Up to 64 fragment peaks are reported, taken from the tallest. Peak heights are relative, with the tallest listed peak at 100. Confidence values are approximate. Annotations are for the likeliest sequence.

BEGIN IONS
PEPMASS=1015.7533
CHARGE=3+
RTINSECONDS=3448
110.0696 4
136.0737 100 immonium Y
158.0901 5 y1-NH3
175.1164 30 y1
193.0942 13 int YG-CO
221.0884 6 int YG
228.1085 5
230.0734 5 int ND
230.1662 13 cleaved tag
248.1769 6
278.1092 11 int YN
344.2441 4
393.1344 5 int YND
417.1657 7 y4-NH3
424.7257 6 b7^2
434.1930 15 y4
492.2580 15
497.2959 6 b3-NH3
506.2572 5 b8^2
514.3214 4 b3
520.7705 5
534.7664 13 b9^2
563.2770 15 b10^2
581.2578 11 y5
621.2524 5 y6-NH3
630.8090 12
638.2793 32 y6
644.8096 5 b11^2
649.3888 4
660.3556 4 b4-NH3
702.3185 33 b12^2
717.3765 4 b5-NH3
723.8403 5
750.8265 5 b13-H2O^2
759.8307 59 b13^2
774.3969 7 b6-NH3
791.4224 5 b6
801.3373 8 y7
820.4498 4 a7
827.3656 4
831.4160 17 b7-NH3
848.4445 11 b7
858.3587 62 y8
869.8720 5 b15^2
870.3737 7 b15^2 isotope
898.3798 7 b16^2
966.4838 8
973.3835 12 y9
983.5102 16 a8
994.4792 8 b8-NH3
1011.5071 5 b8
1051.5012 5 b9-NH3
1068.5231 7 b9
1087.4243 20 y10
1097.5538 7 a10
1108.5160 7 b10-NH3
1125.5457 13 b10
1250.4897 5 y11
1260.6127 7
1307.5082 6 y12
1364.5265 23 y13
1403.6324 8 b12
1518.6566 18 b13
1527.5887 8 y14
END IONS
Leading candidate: (tmt)-RGAYGGGYGGYDDYGGYNDGYGFGSDR
How sure: 99%
Other contenders: nothing close
Monoisotopic mass: 3044.2800 Da
Mass error: -13.8 ppm
Share of listed intensity explained: 90%
Backbone bonds with an ion: 20 of 26
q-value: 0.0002
Taxon: Mus musculus

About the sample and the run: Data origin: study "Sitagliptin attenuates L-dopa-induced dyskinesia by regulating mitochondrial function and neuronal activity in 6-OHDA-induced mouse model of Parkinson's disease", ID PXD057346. The sample comes from Mus musculus. Digest: trypsin. Fragmentation: HCD; instrument: Orbitrap Exploris 240.